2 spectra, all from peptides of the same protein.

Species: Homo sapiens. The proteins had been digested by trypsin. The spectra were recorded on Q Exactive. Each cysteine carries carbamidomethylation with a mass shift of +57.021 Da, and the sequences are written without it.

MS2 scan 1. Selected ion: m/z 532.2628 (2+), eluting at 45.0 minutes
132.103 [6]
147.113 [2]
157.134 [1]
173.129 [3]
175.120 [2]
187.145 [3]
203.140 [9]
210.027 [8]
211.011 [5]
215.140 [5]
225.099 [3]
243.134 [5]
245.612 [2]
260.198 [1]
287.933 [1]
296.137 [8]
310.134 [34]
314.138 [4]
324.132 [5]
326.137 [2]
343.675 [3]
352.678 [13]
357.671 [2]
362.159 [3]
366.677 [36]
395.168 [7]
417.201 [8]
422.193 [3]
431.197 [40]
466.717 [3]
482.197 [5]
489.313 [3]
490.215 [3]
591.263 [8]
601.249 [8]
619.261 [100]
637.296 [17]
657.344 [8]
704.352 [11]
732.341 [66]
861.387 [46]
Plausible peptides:
1) HSHAGELEAL (high, 99%)
Peak annotations: 132.10 is y(1); 203.14 is y(2); 215.14 is internal EL-28; 225.10 is b(2); 243.13 is internal EL; 245.61 is b(5)(2+); 296.14 is internal SHA; 310.13 is b(6)(2+); 357.67 is b(7)-18(2+); 362.16 is b(3); 366.68 is b(7)(2+); 395.17 is internal HAGE; 422.19 is b(8)-18(2+); 431.20 is b(8)(2+); 466.72 is b(9)(2+); 490.22 is b(5); 591.26 is a(6); 601.25 is b(6)-18; 619.26 is b(6); 704.35 is a(7); 732.34 is b(7); 861.39 is b(8)

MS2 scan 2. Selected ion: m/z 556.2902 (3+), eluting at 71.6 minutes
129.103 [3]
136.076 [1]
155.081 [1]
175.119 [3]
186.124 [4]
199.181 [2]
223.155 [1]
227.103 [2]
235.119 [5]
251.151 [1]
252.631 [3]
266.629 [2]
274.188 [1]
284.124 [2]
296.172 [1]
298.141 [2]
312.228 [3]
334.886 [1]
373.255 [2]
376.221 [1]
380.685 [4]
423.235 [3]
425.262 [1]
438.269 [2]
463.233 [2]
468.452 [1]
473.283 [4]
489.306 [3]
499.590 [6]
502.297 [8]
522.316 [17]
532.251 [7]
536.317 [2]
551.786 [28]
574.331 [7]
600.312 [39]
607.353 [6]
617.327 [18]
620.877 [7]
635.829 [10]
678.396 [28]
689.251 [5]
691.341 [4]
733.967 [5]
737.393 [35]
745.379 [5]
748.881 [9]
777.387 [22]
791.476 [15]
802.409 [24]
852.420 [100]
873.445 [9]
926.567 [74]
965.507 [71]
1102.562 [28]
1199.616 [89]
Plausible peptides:
1) LGPEAPHIDYTQLGR (high, 99%)
Peak annotations: 136.08 is Y immonium; 155.08 is internal GP; 175.12 is y(1); 223.16 is internal HI-28; 227.10 is internal PE; 235.12 is internal PH; 251.15 is internal HI; 284.12 is internal GPE; 298.14 is internal PEA; 463.23 is internal PHID; 473.28 is y(4); 499.59 is y(13)(3+); 532.25 is internal PEAPH; 551.79 is y(9)(2+); 574.33 is y(5); 600.31 is y(10)(2+); 635.83 is y(11)(2+); 691.34 is y(12)-18(2+); 737.39 is y(6); 748.88 is y(13)(2+); 777.39 is y(14)(2+); 852.42 is y(7); 965.51 is y(8); 1102.56 is y(9); 1199.62 is y(10)

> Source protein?
Band 3 anion transport protein (SLC4A1, P02730).

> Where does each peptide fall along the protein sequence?
HSHAGELEAL (161-170), LGPEAPHIDYTQLGR (269-283).

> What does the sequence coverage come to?
3% coverage, from 25 of 911 residues.